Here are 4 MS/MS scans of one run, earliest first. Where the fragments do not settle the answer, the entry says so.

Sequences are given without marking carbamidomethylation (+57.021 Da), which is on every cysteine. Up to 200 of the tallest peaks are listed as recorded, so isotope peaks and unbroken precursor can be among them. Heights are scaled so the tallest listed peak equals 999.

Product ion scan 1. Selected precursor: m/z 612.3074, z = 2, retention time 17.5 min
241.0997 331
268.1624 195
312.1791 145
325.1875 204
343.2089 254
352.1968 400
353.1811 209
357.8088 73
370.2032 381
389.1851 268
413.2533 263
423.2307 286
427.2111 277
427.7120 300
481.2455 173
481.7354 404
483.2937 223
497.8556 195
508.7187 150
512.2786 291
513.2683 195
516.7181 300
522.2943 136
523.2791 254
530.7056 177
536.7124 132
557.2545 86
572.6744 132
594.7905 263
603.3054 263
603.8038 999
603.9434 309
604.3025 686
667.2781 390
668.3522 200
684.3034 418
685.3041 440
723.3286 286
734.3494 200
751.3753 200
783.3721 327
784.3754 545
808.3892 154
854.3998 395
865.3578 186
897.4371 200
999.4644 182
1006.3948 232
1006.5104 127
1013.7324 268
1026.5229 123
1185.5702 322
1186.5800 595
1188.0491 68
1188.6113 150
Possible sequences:
#1 QAGLAVAGEHRD - 75%
Annotation:
- 427.2111: y3
- 684.3034: y6
- 783.3721: y7
- 854.3998: y8
- 427.7120: y8 2+
- 370.2032: b4
- 667.2781: y6-NH3
- 1006.5104: y10-H2O
- 352.1968: b4-H2O
- 353.1811: b4-NH3
- 423.2307: b5-H2O
- 522.2943: b6-H2O
- 523.2791: b6-NH3
- 603.3054: precursor-H2O 2+
- 603.8038: precursor-NH3 2+
- 604.3025: precursor-NH3 2+ M+1

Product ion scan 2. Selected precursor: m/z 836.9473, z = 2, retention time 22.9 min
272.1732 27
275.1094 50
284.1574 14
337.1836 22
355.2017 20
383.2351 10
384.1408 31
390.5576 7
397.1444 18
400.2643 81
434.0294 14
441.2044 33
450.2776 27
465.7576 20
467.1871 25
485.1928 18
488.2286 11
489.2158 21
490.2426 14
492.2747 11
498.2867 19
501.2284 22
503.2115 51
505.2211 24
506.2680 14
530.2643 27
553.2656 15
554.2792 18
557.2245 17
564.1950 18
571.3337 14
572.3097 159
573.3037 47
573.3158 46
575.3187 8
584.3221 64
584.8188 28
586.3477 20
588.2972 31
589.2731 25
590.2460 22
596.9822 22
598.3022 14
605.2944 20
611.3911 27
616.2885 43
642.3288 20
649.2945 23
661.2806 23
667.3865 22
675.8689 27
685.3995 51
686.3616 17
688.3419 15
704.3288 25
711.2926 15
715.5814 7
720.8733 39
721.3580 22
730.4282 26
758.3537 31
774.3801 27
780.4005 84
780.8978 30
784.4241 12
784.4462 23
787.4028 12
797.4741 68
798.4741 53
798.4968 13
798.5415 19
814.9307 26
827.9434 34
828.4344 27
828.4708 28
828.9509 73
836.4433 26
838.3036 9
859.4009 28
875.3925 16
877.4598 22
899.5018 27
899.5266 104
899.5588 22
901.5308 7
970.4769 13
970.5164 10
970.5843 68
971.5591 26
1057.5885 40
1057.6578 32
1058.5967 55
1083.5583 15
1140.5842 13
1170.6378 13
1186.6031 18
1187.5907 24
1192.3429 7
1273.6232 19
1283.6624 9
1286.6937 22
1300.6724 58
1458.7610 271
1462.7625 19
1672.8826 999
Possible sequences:
#1 ITSADQSATLIGN[Deamidated]KPR - 99%
Annotation:
- 272.1732: y2
- 400.2643: y3
- 572.3097: y5
- 685.3995: y6
- 798.4968: y7
- 899.5266: y8
- 450.2776: y8 2+
- 970.5843: y9
- 1057.5885: y10
- 1300.6724: y12
- 686.3616: y13 2+
- 1458.7610: y14
- 780.4005: y15 2+
- 488.2286: b5
- 616.2885: b6
- 875.3925: b9
- 1273.6232: b13
- 383.2351: y3-NH3
- 584.3221: y11-H2O 2+
- 1283.6624: y12-NH3
- 642.3288: y12-NH3 2+
- 720.8733: y14-H2O 2+
- 721.3580: y14-NH3 2+
- 284.1574: b3-H2O
- 355.2017: b4-H2O
- 970.4769: b10-H2O
- 1083.5583: b11-H2O
- 1140.5842: b12-H2O
- 588.2972: a6
- 827.9434: precursor-H2O 2+
- 828.4344: precursor-NH3 2+
- 1672.8826: precursor
- 573.3158: y5 M+1
- 584.8188: y11-H2O 2+ M+1
- 780.8978: y15 2+ M+1

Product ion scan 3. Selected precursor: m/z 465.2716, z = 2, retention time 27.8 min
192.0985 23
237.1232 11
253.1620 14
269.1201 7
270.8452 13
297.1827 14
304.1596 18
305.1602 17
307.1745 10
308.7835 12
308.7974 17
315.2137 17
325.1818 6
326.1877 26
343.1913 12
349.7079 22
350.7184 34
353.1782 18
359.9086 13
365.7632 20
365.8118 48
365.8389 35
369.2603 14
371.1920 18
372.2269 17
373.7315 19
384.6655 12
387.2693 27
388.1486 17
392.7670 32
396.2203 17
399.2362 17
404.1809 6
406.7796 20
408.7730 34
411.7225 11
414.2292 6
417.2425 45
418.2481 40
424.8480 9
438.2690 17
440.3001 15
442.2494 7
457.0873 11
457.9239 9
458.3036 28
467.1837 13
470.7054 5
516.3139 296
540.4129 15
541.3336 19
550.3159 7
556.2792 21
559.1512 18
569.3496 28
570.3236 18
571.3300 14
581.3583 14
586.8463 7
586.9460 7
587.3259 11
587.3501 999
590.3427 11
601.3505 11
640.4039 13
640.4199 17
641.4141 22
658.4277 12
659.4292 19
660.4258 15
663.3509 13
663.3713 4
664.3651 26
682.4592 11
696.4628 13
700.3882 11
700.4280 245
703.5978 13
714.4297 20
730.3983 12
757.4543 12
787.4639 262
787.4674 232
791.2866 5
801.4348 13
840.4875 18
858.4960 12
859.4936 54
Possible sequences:
#1 AASIAVLRE - 99%
Annotation:
- 304.1596: y2
- 417.2425: y3
- 516.3139: y4
- 587.3501: y5
- 700.4280: y6
- 350.7184: y6 2+
- 787.4674: y7
- 858.4960: y8
- 343.1913: b4
- 414.2292: b5
- 399.2362: y3-H2O
- 570.3236: y5-NH3
- 840.4875: y8-H2O
- 325.1818: b4-H2O
- 396.2203: b5-H2O
- 369.2603: internal-VLR

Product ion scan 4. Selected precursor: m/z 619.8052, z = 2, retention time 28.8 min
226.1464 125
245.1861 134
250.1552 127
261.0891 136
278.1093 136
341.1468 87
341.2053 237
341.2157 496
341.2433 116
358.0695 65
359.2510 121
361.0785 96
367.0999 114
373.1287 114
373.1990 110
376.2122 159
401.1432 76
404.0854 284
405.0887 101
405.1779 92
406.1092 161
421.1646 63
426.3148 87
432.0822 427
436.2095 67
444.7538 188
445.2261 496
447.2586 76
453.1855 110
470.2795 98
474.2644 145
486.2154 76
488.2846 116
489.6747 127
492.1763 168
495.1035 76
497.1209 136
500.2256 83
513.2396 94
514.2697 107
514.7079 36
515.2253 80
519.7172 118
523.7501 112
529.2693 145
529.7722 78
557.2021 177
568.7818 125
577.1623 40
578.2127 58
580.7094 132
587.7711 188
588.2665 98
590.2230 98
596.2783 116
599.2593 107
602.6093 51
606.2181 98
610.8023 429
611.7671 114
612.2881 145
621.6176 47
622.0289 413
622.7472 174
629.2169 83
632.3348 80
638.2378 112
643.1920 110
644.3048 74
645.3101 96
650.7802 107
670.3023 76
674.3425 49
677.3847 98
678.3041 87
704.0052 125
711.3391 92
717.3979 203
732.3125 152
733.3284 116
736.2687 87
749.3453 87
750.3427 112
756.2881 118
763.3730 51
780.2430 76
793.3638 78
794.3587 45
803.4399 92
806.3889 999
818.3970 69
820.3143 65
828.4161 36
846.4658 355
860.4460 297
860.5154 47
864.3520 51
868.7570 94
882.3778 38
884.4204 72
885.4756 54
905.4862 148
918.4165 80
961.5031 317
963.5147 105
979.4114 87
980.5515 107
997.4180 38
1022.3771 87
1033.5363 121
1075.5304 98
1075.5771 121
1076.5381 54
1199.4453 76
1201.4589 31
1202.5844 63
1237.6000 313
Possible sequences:
#1 YNTGSDLFPPK - 99%
Annotation:
- 341.2157: y3
- 488.2846: y4
- 803.4399: y7
- 860.4460: y8
- 961.5031: y9
- 1075.5304: y10
- 278.1093: b2
- 638.2378: b6
- 529.2693: y10-H2O 2+
- 261.0891: b2-NH3
- 610.8023: precursor-H2O 2+
- 529.7722: y10-H2O 2+ M+1
- 1076.5381: y10 M+1

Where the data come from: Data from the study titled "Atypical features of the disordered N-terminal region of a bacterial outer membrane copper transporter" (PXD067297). The origin of the sample is Caulobacter vibrioides NA1000. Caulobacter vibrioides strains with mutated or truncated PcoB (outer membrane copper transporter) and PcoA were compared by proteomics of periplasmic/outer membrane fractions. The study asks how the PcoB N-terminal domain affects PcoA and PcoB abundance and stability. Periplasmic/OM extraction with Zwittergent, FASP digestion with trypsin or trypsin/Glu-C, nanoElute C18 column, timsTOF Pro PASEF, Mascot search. The sample: strain: NA1000; medium: PYE. The digesting enzyme was trypsin. The peptides were measured on timsTOF Pro.